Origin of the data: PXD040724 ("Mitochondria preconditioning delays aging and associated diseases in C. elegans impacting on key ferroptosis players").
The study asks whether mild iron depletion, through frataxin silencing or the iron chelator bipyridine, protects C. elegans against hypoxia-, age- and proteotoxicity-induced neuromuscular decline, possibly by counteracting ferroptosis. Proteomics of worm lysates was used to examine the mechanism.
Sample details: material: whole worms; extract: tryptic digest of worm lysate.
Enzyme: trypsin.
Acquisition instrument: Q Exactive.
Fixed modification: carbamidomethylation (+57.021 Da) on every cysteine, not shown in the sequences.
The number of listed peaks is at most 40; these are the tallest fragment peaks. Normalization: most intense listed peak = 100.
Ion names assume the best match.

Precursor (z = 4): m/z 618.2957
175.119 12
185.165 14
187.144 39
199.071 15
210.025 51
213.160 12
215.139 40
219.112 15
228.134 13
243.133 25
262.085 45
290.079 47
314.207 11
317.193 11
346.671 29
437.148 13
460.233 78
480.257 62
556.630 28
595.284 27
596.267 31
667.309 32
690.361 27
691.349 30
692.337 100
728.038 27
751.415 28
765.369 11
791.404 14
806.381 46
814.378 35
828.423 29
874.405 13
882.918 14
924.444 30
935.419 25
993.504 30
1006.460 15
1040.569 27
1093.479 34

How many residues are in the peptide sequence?
It contains 22 residues.

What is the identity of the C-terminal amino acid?
Arginine [R].

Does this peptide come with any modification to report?
Nope.

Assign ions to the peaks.
175.119 y1
317.193 y3
480.257 y4
595.284 y5
692.337 y6
346.671 y6 2+
806.381 y7
935.419 y8
1006.460 y9
1093.479 y10
882.918 y16 2+
290.079 b2
437.148 b3
874.405 y16-NH3 2+
924.444 b8-H2O
262.085 a2
219.112 internal FA
228.134 internal VQ

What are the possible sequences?
CEFAVVHVQGLHSAENPDYAAR
Conf.: very strong